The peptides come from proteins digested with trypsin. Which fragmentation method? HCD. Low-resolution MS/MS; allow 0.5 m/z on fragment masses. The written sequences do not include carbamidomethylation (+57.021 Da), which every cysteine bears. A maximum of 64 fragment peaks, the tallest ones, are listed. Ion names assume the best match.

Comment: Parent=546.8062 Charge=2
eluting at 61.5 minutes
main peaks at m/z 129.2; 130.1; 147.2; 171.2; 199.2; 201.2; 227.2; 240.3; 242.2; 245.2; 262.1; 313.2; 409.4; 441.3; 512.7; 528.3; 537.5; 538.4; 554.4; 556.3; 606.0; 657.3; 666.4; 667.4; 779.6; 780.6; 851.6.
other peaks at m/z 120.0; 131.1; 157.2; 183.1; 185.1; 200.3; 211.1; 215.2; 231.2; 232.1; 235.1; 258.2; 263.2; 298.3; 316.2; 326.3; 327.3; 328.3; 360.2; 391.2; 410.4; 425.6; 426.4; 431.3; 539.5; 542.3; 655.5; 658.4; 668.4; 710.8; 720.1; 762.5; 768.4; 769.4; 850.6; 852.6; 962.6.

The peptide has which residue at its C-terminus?
It is arginine (R).

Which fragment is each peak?
262.1 is y2 +SR | 554.4 is y4 +EY | 667.4 is y5 +L | 780.6 is y6 +L | 851.6 is y7 +A | 242.2 is b2 +LQ | 313.2 is b3 +A | 157.2 is y1-H2O | 245.2 is y2-NH3 | 762.5 is y6-H2O | 962.6 is y8-NH3 | 852.6 is y7 M+1

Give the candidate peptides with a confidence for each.
LQALLEYSR
Estimated confidence: 99%

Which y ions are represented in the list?
y2, y4, y5, y6 and y7.

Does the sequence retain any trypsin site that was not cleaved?
None were missed.

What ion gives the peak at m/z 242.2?
The ion b2 accounts for m/z 242.2: the first 2 residues (LQ), charge 1+.